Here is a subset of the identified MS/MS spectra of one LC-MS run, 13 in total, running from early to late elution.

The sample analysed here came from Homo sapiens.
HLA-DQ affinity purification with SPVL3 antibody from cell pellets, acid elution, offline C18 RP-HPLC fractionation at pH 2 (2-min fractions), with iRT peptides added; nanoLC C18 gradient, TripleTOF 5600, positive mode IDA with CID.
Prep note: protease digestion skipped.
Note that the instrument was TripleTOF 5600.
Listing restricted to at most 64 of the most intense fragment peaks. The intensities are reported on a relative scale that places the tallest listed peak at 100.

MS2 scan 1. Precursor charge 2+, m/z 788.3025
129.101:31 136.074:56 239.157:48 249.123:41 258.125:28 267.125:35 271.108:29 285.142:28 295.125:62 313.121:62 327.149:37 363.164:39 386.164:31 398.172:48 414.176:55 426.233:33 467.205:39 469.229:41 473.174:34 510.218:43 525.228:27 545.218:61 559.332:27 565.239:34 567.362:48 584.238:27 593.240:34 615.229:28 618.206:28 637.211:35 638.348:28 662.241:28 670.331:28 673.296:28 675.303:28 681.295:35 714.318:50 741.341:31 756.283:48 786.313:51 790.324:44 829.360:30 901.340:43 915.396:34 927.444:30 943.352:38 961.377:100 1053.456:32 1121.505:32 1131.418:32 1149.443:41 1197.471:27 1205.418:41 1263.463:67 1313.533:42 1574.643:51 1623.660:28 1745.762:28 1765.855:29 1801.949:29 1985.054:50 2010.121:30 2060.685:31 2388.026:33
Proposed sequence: PGMGAMGGMGGGMGGGM(+15.99)F (90%)
Monoisotopic mass: 1574.5808 Da; Precursor mass error: +6.1 ppm; Intensity explained: 29%; Bond coverage: 6 of 17; Neutral mass: 1574.590 Da; Residues the ladder does not order: P1-A5, G7-M9, M13-G14, M17-F18
Peak assignments: 313.121: y(2) +M(+15.99)F; 615.229: y(6); 786.313: y(9) +GGG; 414.176: b(5); 545.218: b(6) +M; 790.324: b(9) +GGM; 961.377: b(12) +GGG; 1149.443: b(14) +MG; 1263.463: b(16) +GG; 249.123: y(2)-64; 363.164: y(4)-64; 584.238: b(7)-18; 943.352: b(12)-18; 1131.418: b(14)-18; 258.125: a(3)

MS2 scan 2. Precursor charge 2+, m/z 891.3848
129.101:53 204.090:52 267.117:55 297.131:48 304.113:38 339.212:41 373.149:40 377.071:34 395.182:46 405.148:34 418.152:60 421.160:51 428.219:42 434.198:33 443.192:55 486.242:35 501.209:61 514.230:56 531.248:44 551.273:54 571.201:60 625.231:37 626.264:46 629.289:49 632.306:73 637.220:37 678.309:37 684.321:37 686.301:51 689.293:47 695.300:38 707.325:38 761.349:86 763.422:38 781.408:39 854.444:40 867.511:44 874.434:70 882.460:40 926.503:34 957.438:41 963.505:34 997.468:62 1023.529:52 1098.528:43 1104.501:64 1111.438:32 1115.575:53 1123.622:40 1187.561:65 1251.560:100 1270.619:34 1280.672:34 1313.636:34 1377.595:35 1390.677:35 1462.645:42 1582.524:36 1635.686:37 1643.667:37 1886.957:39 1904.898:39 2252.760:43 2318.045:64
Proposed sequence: STDNLM(+15.99)DDIERAVDDG (99%)
Monoisotopic mass: 1780.7421 Da; Precursor mass error: +7.2 ppm; Intensity explained: 27%; Bond coverage: 8 of 15; Neutral mass: 1780.755 Da; Residues the ladder does not order: S1-D3, R11-A12, V13-G16
Peak assignments: 405.148: y(4); 632.306: y(6) +RA; 761.349: y(7) +E; 874.434: y(8) +I; 1104.501: y(10) +DD; 1251.560: y(11) +M(+15.99); 626.264: y(11)(2+); 304.113: b(3) +STD; 418.152: b(4) +N; 531.248: b(5) +L; 1377.595: b(12); 689.293: b(12)(2+); 486.242: y(9)-18(2+); 514.230: b(5)-17

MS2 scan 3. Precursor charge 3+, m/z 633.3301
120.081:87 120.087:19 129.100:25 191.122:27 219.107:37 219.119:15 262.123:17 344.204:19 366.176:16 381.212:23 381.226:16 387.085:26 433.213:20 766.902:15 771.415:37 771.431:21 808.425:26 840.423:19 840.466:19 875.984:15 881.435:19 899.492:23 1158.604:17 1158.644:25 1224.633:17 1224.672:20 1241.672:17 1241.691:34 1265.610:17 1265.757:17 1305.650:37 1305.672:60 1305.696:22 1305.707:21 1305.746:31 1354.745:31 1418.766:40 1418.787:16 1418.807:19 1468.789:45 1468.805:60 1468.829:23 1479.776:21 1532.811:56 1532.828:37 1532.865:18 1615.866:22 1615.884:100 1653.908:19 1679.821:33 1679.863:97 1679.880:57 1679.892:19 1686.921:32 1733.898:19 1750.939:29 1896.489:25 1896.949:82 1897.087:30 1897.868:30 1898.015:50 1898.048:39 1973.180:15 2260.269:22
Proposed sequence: FAFNIM(+15.99)EIQPFRRAAA (90%)
Monoisotopic mass: 1896.9669 Da; Precursor mass error: +0.8 ppm; Intensity explained: 38%; Bond coverage: 6 of 15; Neutral mass: 1896.968 Da; Residues the ladder does not order: E7-A16
Peak assignments: 1158.644: y(10); 1305.672: y(11) +M(+15.99); 1418.766: y(12) +I; 1532.811: y(13) +N; 766.902: y(13)(2+); 1679.863: y(14) +F; 840.423: y(14)(2+); 1750.939: y(15) +A; 875.984: y(15)(2+); 219.107: b(2) +FA; 366.176: b(3) +F; 771.431: y(7)-17; 899.492: y(8)-17; 1241.672: y(11)-64; 1354.745: y(12)-64; 1468.805: y(13)-64; 1615.866: y(14)-64; 1686.921: y(15)-64; 1733.898: y(15)-17; 191.122: a(2); 120.081: imm. F

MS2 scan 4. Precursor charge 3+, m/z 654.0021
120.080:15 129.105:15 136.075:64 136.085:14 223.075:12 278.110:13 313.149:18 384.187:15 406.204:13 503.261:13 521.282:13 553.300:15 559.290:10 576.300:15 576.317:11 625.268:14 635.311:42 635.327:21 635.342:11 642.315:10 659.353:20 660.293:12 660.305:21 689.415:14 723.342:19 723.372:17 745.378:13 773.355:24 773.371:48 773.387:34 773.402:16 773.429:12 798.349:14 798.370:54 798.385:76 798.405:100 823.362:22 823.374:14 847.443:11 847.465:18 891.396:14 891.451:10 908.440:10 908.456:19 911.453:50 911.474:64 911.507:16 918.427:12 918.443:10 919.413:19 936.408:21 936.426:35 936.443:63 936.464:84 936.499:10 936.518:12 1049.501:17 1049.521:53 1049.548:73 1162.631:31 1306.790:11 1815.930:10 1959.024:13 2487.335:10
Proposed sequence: LPSQAFEYILYNKGIM(+15.99)G (90%)
Monoisotopic mass: 1958.9812 Da; Precursor mass error: +1.7 ppm; Intensity explained: 41%; Bond coverage: 7 of 16; Neutral mass: 1958.984 Da; Residues the ladder does not order: L1-E7, K13-I15, M16-G17
Peak assignments: 223.075: y(2) +M(+15.99)G; 521.282: y(5) +KGI; 635.311: y(6) +N; 798.385: y(7) +Y; 911.474: y(8) +L; 773.387: b(7); 936.443: b(8) +Y; 1049.521: b(9) +I; 1162.631: b(10) +L; 847.465: y(8)-64; 723.372: y(12)-18(2+); 823.374: y(14)-17(2+); 918.443: b(8)-18; 919.413: b(8)-17; 908.456: a(8); 313.149: int PSQ; 384.187: int PSQA; 406.204: int EYI; 553.300: int YILY; 660.305: int PSQAFE; 120.080: imm. F; 136.075: imm. Y

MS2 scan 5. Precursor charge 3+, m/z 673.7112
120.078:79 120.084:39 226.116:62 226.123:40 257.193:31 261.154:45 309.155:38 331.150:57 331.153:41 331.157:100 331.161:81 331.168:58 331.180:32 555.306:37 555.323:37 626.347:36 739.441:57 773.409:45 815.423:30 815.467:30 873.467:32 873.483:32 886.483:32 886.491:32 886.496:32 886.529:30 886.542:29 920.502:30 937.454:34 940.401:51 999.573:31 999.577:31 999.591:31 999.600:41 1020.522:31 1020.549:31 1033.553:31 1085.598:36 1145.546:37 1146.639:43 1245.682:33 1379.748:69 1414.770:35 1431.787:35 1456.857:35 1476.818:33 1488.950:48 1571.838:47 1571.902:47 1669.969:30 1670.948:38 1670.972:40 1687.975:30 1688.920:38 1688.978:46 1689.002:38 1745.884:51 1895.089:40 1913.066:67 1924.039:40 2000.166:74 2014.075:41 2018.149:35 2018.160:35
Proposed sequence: LPSEKAIFLFVDKTVPQS (90%)
Monoisotopic mass: 2018.1088 Da; Precursor mass error: +1.5 ppm; Intensity explained: 23%; Bond coverage: 8 of 17; Neutral mass: 2018.112 Da; Residues the ladder does not order: L1-K5, D12-V15, P16-S18
Peak assignments: 331.161: y(3) +PQS; 873.467: y(8); 1020.549: y(9) +F; 555.306: b(5); 626.347: b(6) +A; 739.441: b(7) +I; 886.496: b(8) +F; 999.591: b(9) +L; 1146.639: b(10) +F; 1245.682: b(11) +V; 1688.978: b(15); 1571.902: b(14)-18; 1670.948: b(15)-18; 120.078: imm. F

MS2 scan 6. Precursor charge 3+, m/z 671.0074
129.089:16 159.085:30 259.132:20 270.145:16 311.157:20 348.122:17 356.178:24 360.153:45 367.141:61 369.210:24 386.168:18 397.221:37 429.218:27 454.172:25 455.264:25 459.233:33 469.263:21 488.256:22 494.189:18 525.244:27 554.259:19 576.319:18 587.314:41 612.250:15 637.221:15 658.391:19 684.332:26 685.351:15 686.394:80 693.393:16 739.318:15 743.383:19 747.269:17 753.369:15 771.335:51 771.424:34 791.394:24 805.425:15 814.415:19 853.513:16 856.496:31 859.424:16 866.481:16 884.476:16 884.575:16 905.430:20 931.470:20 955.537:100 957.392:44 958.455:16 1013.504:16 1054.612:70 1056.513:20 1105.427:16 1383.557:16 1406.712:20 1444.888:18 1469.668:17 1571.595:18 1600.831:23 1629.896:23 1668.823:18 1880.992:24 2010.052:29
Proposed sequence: VKDMLVPTAVWSGGHDWL (90%)
Monoisotopic mass: 2010.0033 Da; Precursor mass error: -1.5 ppm; Intensity explained: 47%; Bond coverage: 8 of 17; Neutral mass: 2010.000 Da; Residues the ladder does not order: V1-D3, M4-L5, P7-T8, G13-L18
Peak assignments: 684.332: y(6); 771.335: y(7) +S; 386.168: y(7)(2+); 957.392: y(8) +W; 1056.513: y(9) +V; 1668.823: y(15); 587.314: b(5); 686.394: b(6) +V; 884.476: b(8) +PT; 955.537: b(9) +A; 1054.612: b(10) +V; 1406.712: y(13)-18; 866.481: b(8)-18; 469.263: b(9)-18(2+); 931.470: b(17)-18(2+); 658.391: a(6); 856.496: a(8); 270.145: int PTA; 367.141: int GGHD; 369.210: int VPTA; 459.233: int DMLV; 488.256: int KDML

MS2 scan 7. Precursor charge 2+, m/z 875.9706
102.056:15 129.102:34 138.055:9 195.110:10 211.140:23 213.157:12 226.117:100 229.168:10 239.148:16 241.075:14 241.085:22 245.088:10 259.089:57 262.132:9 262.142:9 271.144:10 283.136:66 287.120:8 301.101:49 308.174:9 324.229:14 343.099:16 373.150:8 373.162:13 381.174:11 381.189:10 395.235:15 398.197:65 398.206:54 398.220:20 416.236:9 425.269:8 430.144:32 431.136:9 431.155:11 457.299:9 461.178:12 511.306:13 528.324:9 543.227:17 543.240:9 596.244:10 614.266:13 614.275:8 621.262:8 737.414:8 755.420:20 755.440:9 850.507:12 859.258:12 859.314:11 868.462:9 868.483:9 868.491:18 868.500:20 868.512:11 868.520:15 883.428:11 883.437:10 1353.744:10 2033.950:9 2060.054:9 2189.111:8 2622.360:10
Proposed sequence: TPLLMQALPM(+15.99)GALPQGP (90%)
Monoisotopic mass: 1749.9157 Da; Precursor mass error: +6.2 ppm; Intensity explained: 14%; Bond coverage: 4 of 16; Neutral mass: 1749.927 Da; Residues the ladder does not order: T1-L4, M5-A7, P9-L13, P14-P17
Peak assignments: 398.206: y(4); 883.437: y(9); 425.269: b(4); 755.420: b(7) +MQA; 868.500: b(8) +L; 1353.744: b(13); 381.174: y(4)-17; 737.414: b(7)-18; 850.507: b(8)-18

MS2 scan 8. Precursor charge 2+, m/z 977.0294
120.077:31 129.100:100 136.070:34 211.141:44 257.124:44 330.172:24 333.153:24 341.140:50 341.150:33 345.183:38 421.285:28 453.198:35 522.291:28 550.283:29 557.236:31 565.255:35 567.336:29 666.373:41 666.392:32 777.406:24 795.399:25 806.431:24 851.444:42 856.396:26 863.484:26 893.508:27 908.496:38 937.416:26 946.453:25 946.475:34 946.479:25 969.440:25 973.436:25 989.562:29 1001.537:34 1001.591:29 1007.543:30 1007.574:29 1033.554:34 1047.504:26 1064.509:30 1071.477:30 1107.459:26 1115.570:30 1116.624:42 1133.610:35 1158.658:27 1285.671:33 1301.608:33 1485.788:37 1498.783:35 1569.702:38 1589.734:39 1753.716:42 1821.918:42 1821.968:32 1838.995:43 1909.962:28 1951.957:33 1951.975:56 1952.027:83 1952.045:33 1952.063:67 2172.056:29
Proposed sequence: IPMPENLLVNLNESKEL (90%)
Monoisotopic mass: 1952.0289 Da; Precursor mass error: +7.9 ppm; Intensity explained: 15%; Bond coverage: 6 of 16; Neutral mass: 1952.044 Da; Residues the ladder does not order: I1-P2, P4-L7, N10-E16
Peak assignments: 946.479: y(8); 1158.658: y(10) +LV; 806.431: y(14)(2+); 211.141: b(2) +IP; 795.399: b(7); 908.496: b(8) +L; 1007.574: b(9) +V; 1821.918: b(16); 550.283: b(5)-18; 777.406: b(7)-18; 989.562: b(9)-18

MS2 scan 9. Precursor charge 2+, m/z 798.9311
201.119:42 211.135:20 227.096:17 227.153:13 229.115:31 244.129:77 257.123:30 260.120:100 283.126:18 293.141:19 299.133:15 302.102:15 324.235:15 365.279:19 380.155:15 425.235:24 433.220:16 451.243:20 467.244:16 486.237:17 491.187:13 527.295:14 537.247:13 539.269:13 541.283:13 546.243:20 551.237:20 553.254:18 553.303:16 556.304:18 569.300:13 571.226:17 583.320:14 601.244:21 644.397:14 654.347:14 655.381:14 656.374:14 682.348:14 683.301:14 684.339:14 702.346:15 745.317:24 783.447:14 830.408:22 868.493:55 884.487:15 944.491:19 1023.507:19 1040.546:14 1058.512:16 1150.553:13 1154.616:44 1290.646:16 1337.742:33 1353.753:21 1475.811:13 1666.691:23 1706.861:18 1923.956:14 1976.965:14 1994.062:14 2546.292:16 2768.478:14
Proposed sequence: KDSVPSESLPITVQP (90%)
Monoisotopic mass: 1595.8407 Da; Precursor mass error: +4.4 ppm; Intensity explained: 13%; Bond coverage: 5 of 14; Neutral mass: 1595.848 Da; Residues the ladder does not order: K1-D2, S3-P5, S6-S8, L9-P10, I11-V13, Q14-P15
Peak assignments: 244.129: b(2) +KD; 527.295: b(5) +SVP; 830.408: b(8) +SES; 1040.546: b(10) +LP; 1353.753: b(13) +ITV; 1023.507: b(10)-17

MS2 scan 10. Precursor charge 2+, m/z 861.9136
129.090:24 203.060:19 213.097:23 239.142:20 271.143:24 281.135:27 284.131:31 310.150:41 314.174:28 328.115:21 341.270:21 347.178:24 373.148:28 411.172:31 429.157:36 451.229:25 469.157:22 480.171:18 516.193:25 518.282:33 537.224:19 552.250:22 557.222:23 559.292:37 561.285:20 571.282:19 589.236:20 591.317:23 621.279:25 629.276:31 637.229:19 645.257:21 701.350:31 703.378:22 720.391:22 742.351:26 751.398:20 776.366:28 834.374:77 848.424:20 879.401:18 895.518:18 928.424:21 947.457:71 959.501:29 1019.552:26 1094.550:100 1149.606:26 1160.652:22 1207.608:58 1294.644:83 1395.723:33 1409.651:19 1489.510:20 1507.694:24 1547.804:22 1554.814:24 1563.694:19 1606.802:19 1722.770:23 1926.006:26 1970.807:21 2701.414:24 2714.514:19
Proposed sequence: DPDTSLFINVCRDID (99%)
Monoisotopic mass: 1721.7931 Da; Precursor mass error: +11.4 ppm; Intensity explained: 31%; Bond coverage: 7 of 14; Neutral mass: 1721.813 Da; Residues the ladder does not order: D1-D3, N9-V10, C11-D15
Peak assignments: 621.279: y(5); 834.374: y(7) +NV; 947.457: y(8) +I; 1094.550: y(9) +F; 1207.608: y(10) +L; 1294.644: y(11) +S; 1395.723: y(12) +T; 328.115: b(3) +DPD; 429.157: b(4) +T; 516.193: b(5) +S; 629.276: b(6) +L

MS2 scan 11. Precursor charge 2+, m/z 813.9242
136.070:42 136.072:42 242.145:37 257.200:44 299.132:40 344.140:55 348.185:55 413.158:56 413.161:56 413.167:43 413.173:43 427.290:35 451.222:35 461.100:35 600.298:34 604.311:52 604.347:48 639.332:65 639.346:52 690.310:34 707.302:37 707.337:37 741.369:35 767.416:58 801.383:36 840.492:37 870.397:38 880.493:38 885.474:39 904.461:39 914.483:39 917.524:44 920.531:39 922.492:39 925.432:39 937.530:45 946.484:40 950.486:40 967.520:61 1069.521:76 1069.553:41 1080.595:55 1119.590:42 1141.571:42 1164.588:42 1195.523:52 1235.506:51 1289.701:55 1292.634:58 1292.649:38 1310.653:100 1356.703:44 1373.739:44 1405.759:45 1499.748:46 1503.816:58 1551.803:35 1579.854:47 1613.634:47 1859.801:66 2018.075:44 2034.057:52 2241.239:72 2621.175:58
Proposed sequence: DDISLYKSFLQLGAG (90%)
Monoisotopic mass: 1625.8301 Da; Precursor mass error: +2.3 ppm; Intensity explained: 22%; Bond coverage: 5 of 14; Neutral mass: 1625.834 Da; Residues the ladder does not order: D1-I3, S4-Y6, K7-F9, L10-Q11, L12-A14
Peak assignments: 920.531: y(9); 344.140: b(3) +DDI; 707.337: b(6) +SLY; 1069.521: b(9) +KSF; 1310.653: b(11) +LQ; 1551.803: b(14) +LGA; 413.167: b(4)-18; 904.461: b(8)-18; 1164.588: b(10)-18; 1292.649: b(11)-18; 1405.759: b(12)-18; 767.416: b(14)-18(2+); 242.145: int LGA

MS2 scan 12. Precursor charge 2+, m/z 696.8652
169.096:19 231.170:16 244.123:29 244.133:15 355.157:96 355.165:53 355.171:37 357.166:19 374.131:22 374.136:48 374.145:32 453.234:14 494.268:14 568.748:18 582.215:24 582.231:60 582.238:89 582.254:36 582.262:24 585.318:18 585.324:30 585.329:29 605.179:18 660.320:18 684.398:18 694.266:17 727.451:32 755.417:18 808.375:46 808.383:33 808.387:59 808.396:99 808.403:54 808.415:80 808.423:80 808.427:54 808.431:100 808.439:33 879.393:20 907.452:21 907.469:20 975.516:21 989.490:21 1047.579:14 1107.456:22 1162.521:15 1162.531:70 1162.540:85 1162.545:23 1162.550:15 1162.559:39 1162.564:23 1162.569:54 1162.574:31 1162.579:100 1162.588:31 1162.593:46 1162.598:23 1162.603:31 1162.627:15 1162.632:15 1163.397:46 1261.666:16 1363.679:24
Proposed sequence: (+42.01)-MEAAHLLPAADVL (90%)
Monoisotopic mass: 1391.7119 Da; Precursor mass error: +2.8 ppm; Intensity explained: 11%; Bond coverage: 5 of 12; Neutral mass: 1391.716 Da; Residues the ladder does not order: M1-A3, A4-H5, A9-D11, V12-L13
Peak assignments: 231.170: y(2) +VL; 585.324: y(6); 374.136: b(3) +(+42.01)-MEA; 582.231: b(5) +AH; 808.403: b(7) +LL; 453.234: b(8)(2+) +P; 1162.559: b(11) +AAD

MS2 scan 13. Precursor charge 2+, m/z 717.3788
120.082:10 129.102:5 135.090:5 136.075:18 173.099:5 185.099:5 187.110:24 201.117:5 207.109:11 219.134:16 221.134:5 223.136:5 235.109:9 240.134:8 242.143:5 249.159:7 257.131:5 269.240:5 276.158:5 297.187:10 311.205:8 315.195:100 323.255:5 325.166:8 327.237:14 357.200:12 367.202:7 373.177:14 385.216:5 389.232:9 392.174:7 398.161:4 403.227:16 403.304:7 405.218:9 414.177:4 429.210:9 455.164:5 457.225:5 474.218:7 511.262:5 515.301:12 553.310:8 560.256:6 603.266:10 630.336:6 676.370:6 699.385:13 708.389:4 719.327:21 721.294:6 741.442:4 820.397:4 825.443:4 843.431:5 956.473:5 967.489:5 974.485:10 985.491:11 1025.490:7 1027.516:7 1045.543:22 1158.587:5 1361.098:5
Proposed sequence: LGMLAGAATGMALGSL (90%)
Monoisotopic mass: 1432.7418 Da; Precursor mass error: +0.9 ppm; Intensity explained: 17%; Bond coverage: 6 of 15; Neutral mass: 1432.743 Da; Residues the ladder does not order: L1-A7, A8-G10, S15-L16
Peak assignments: 219.134: y(2) +SL; 276.158: y(3) +G; 389.232: y(4) +L; 820.397: y(9); 843.431: b(10); 974.485: b(11) +M; 1045.543: b(12) +A; 1158.587: b(13) +L; 201.117: y(2)-18; 630.336: y(7)-18; 825.443: b(10)-18; 956.473: b(11)-18; 1027.516: b(12)-18; 708.389: precursor-18(2+)